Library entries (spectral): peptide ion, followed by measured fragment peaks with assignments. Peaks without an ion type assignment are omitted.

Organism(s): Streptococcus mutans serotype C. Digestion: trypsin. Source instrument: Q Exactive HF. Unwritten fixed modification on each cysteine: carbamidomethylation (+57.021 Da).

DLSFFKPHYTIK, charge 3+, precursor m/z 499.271
[110.072, 111] "imm H"
[120.081, 346] "imm F"
[129.102, 605] "y1-H2O"
[130.086, 133] "y1-NH3"
[136.076, 286] "imm Y"
[147.113, 161] "y1"
[201.123, 999] "a2"
[229.117, 138] "b2"
[260.197, 50] "y2"
[361.246, 43] "y3"
[398.182, 48] "PHY internal"
[524.306, 73] "y4"
[634.344, 55] "y10 2+"
[661.365, 131] "y5"
[740.406, 44] "y6-H2O"
[758.418, 365] "y6"
[886.509, 54] "y7"
[1033.578, 64] "y8"
Conf.: 0.99

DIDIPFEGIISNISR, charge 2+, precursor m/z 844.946
[120.081, 43] "imm F"
[175.119, 34] "y1"
[201.123, 508] "a2"
[217.133, 114] "PF-CO internal"
[229.118, 347] "b2"
[245.128, 99] "PF internal"
[262.151, 32] "y2"
[277.119, 13] "FE internal"
[326.132, 33] "b3-H2O"
[344.145, 621] "b3"
[374.171, 67] "PFE internal"
[429.236, 15] "a4"
[431.192, 49] "PFEG internal"
[457.232, 16] "b4"
[489.279, 21] "y4"
[544.276, 46] "PFEGI internal"
[576.310, 96] "y5"
[616.833, 43] "y11 2+"
[657.362, 19] "PFEGII internal"
[689.393, 157] "y6"
[802.481, 39] "y7"
[859.499, 236] "y8"
[970.528, 20] "y9-H2O"
[988.541, 164] "y9"
[1135.611, 100] "y10"
[1214.650, 32] "y11-H2O"
[1215.653, 41] "y11-H2O isotope"
[1232.662, 999] "y11"
[1345.738, 15] "y12"
[1346.748, 18] "y12 isotope"
[1460.771, 25] "y13"
Conf.: 0.99

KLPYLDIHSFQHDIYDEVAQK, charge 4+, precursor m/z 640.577
[242.186, 428] "b2"
[257.161, 324] "y2-H2O"
[258.144, 505] "y2-NH3"
[275.171, 272] "y2"
[346.208, 799] "y3"
[374.208, 266] "LPY internal"
[445.278, 315] "y4"
[489.236, 999] "PYLD internal"
[574.321, 628] "y5"
[602.316, 292] "PYLDI internal"
[609.291, 294] "y10 2+"
[689.345, 384] "y6"
[790.375, 250] "y13 2+"
[852.410, 956] "y7"
[965.489, 424] "y8"
[1029.487, 382] "y17 2+"
[1080.512, 311] "y9"
[1217.565, 327] "y10"
Conf.: 0.99